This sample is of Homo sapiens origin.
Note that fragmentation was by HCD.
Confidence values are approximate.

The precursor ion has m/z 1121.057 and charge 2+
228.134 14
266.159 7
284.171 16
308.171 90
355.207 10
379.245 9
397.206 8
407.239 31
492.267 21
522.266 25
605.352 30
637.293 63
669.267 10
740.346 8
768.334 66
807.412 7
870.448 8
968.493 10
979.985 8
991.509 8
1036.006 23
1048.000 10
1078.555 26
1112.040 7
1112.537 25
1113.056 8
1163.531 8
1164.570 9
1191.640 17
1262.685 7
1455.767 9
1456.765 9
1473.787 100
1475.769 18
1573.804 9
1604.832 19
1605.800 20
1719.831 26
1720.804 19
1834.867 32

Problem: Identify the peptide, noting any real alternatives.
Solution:
1. VAHVDDMPNALSALSDLHAHK: confident

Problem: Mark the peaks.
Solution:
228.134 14 ?
266.159 7 y2-H2O
284.171 16 y2
308.171 90 b3
355.207 10 y3
379.245 9 a4
397.206 8 ?
407.239 31 b4
492.267 21 y4
522.266 25 b5
605.352 30 y5
637.293 63 b6
669.267 10 ?
740.346 8 ?
768.334 66 b7
807.412 7 y7
870.448 8 ?
968.493 10 ?
979.985 8 ?
991.509 8 ?
1036.006 23 y19++
1048.000 10 b20++
1078.555 26 y10
1112.040 7 prec-H2O++
1112.537 25 prec-NH3++
1113.056 8 ?
1163.531 8 ?
1164.570 9 ?
1191.640 17 y11
1262.685 7 y12
1455.767 9 y14-H2O
1456.765 9 y14-NH3
1473.787 100 y14
1475.769 18 ?
1573.804 9 ?
1604.832 19 y15
1605.800 20 ?
1719.831 26 y16
1720.804 19 ?
1834.867 32 y17

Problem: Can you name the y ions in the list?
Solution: y2, y3, y4, y5, y7, y10, y11, y12, y14, y15, y16, y17 and y19.